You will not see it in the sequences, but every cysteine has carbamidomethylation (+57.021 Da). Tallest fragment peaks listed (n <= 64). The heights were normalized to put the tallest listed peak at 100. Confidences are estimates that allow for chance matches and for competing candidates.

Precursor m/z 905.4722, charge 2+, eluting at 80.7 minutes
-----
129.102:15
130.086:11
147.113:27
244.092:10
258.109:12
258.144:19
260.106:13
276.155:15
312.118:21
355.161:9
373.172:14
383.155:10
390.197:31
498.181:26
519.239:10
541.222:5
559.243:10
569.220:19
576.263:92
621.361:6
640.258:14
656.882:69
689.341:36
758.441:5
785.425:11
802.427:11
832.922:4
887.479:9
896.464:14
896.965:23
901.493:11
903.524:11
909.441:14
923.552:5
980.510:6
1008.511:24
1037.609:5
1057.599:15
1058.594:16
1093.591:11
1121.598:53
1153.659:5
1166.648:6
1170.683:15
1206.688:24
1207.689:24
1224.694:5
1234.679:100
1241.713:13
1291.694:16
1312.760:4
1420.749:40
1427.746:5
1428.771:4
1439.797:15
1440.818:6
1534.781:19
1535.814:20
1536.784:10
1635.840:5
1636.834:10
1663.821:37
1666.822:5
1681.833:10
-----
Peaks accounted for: 147.113 y1 +K, 276.155 y2 +E, 390.197 y3 +N, 519.239 y4 +E, 576.263 y5 +G, 689.341 y6 +I, 802.427 y7 +L, 901.493 y8 +V, 1057.599 y9 +R, 1170.683 y10 +L, 1241.713 y11 +A, 621.361 y11 2+, 1312.760 y12 +A, 656.882 y12 2+, 785.425 y15 2+ +AAD, 312.118 b3 +(-17.03)-QEA, 383.155 b4 +A, 498.181 b5 +D, 569.220 b6 +A, 640.258 b7 +A, 909.441 b9 +LR, 1008.511 b10 +V, 1121.598 b11 +L, 1234.679 b12 +I, 1291.694 b13 +G, 1420.749 b14 +E, 1534.781 b15 +N, 1663.821 b16 +E, 129.102 y1-H2O, 130.086 y1-NH3, 258.144 y2-H2O, 373.172 y3-NH3, 559.243 y5-NH3, 1153.659 y10-NH3, 1224.694 y11-NH3, 355.161 a4, 541.222 a6, 980.510 a10, 1093.591 a11, 1206.688 a12, 1635.840 a16, 896.464 precursor-H2O 2+, 896.965 precursor-NH3 2+, 244.092 int. EN, 258.109 int. AAD, 1058.594 y9 iso1, 1207.689 a12 iso1, 1636.834 a16 iso1
Peptide: (-17.03)-QEAADAALRVLIGENEK (prob. 0.99)
PTMs: cyclisation to pyroglutamate on the N-terminus
Mass error: +1.7 ppm
Intensity explained: 88%
Source protein: Double-stranded RNA-specific adenosine deaminase (ADAR, P55265)
Organism: Homo sapiens
Neutral mass: 1808.930 Da

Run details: The biological material was derived from Homo sapiens. Cleavage enzyme: trypsin. Precursor fragmentation: HCD.